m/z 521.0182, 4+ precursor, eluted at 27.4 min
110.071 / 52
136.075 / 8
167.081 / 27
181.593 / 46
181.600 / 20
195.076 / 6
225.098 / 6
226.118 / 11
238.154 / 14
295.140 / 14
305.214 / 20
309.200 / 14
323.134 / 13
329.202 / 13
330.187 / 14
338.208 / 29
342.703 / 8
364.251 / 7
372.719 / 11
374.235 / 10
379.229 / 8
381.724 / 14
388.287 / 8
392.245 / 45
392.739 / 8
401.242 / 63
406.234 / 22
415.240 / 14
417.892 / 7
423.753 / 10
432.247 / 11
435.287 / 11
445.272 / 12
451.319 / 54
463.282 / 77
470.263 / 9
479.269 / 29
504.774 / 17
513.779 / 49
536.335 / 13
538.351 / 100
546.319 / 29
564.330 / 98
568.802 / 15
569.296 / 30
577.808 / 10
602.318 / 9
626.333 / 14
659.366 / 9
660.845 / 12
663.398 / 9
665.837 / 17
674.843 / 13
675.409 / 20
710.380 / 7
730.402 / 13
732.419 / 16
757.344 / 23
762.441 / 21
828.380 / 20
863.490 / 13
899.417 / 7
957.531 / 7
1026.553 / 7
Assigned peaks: immonium H (110.07), immonium Y (136.08), int. SH (225.10), int. PQ (226.12), tag ion (305.21), y3-H2O++ (329.20), y3++ (338.21), a1 (364.25), y4-H2O++ (372.72), y4++ (381.72), b1 (392.25), y8+++ (417.89), y5++ (432.25), a2 (435.29), b2-H2O (445.27), y1 (451.32), b2 (463.28), y6-H2O++ (504.77), y6++ (513.78), a3 (536.34), y2 (538.35), b3-H2O (546.32), b3 (564.33), y7-H2O++ (568.80), y7-NH3++ (569.30), y7++ (577.81), y8++ (626.33), y9-H3PO4++ (660.85), b4 (663.40), y3 (675.41), y10-H3PO4++ (710.38), b5-H3PO4 (732.42), y4 (762.44), y5 (863.49), b7-H3PO4 (957.53), y6 (1026.55)
Matches:
1. [TMTpro]-SATVS[Phospho]PQYTSHSK[TMTpro] - 99%
Modified residues: a TMTpro tag on the N-terminus, phosphorylation on S5 and a TMTpro tag on K13
Theoretical neutral mass: 2080.0487 Da
Bond coverage: 12 of 12
Stretches of unproven order: none

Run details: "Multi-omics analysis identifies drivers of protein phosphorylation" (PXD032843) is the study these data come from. The material is from Mus musculus. Peptides were produced with trypsin as the protease. Spectra were acquired by HCD fragmentation.